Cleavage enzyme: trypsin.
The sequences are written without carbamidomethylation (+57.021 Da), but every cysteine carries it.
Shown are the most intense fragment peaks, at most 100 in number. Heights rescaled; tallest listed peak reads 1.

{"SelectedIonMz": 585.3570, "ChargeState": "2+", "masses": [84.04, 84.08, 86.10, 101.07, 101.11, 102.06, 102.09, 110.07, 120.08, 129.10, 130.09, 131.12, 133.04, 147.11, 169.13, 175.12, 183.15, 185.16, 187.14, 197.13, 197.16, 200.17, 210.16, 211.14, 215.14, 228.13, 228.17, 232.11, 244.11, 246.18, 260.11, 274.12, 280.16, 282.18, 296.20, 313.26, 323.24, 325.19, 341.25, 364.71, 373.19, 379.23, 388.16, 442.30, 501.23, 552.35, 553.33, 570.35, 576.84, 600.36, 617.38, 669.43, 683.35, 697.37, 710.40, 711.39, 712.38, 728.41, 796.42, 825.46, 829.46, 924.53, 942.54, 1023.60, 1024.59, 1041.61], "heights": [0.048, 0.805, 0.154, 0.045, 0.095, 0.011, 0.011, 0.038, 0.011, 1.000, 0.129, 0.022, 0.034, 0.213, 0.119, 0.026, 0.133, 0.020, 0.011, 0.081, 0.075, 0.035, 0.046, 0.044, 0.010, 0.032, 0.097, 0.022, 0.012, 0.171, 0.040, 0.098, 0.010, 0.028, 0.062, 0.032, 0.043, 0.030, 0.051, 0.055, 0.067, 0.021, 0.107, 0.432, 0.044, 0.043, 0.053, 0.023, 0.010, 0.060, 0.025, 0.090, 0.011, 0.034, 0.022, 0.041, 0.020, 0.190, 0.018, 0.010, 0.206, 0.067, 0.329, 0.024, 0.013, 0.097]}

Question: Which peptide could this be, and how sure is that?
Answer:
1. KVICVQPVVK [almost certain, 99%]

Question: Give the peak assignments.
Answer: 129.10: y1-H2O | 84.08: K-NH3 immonium | 442.30: y4 | 942.54: y8 | 147.11: y1 | 829.46: y7 | 728.41: b6 | 246.18: y2 | 86.10: L/I immonium | 130.09: y1-NH3 | 169.13: int PV-CO | 388.16: int CVQ | 274.12: int IC | 228.17: b2 | 1041.61: y9 | 101.11: a1 | 669.43: y6 | 197.13: int PV | 924.53: b8 | 373.19: int VIC | 296.20: int PVV | 600.36: b5 | 364.71: b6++ | 553.33: y5-NH3 | 341.25: b3 | 84.04: Q-NH3 immonium | 210.16: b2-H2O | 101.07: Q immonium | 211.14: b2-NH3 | 323.24: b3-H2O | 711.39: b6-NH3 | 260.11: int CV | 200.17: a2 | 133.04: C(cam) immonium | 313.26: a3 | 228.13: int VQ | 325.19: int VQP | 1023.60: b9 | 570.35: y5 | 710.40: b6-H2O | 232.11: int CV-CO | 1024.59: y9-NH3 | 825.46: b7 | 576.84: p-NH3++

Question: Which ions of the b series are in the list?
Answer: b2, b3, b5, b6, b7, b8 and b9.

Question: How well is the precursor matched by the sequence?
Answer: Against the calculated m/z of 585.3574, the error is -0.6 ppm.

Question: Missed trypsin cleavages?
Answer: The sequence shows 1: after K1.

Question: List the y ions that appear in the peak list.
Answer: y1, y2, y4, y5, y6, y7, y8 and y9.